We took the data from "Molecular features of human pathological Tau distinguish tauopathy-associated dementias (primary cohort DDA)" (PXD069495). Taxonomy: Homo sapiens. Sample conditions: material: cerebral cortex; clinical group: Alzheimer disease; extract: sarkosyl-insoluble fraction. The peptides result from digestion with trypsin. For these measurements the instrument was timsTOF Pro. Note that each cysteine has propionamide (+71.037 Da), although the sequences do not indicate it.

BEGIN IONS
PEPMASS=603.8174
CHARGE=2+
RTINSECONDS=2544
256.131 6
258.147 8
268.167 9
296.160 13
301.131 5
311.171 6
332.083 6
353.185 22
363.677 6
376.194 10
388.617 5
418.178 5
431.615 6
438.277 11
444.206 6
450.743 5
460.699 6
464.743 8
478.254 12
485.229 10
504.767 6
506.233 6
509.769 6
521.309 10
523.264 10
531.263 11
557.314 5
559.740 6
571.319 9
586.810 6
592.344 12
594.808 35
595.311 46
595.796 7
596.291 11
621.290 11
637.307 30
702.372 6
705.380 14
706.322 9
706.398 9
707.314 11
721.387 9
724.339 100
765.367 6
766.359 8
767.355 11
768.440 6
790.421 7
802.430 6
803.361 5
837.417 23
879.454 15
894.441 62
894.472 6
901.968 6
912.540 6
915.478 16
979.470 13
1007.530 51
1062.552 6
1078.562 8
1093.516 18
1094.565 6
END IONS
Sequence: QALGLSNFNSR, confident
Elemental formula: C51H83N17O17
Intensity explained: 54%
Source protein: Aldo-keto reductase family 1 member A1 (AKR1A1, P14550)
Organism: Homo sapiens
Cleavage: one end was not made by the enzyme
Order not fixed by the main ion series: N9-R11
Peak labels:
y3	376.19
y4	523.26
y5	637.31
y6	724.34
y7	837.42
y8	894.44
y9	1007.53
y10	1078.56
y4-17	506.23
y6-18	706.32
y6-17	707.31
y10-17^2	531.26
b3-17	296.16
b4-17	353.19
parent-18^2	594.81
parent-17^2	595.31
int GLS	258.15